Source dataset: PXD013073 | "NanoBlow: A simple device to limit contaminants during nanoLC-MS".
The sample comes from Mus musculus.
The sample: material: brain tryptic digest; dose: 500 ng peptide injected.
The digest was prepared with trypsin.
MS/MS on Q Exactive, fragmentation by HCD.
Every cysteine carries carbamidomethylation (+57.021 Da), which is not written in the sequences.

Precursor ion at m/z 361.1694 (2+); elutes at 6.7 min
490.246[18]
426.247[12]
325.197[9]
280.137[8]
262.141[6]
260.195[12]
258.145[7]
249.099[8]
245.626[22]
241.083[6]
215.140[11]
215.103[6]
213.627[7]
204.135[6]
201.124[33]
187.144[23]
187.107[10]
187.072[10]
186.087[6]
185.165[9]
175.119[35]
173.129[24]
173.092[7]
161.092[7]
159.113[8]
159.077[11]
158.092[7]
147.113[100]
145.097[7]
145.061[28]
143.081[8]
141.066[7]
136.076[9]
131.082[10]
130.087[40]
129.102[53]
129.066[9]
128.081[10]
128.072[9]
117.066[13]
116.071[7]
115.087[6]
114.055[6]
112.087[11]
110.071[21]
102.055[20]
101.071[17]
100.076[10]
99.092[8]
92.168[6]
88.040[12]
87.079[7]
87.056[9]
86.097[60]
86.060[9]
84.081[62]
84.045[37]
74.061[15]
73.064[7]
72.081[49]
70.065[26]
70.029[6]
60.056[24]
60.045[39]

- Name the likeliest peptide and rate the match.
  SGSPM[Oxidation]AR
Est. probability: 95%

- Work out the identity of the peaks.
  60.045 -> a1, 175.119 -> y1, 145.061 -> b2, 70.065 -> P immonium, 245.626 -> y4++, 490.246 -> y4, 117.066 -> a2, 426.247 -> y4-CH4SO, 112.087 -> R-NH3 immonium, 280.137 -> y5-H2O++, 158.092 -> y1-NH3, 213.627 -> y4-CH4SO++

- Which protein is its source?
  Myelin basic protein (Mbp, P04370), residues 243 to 249.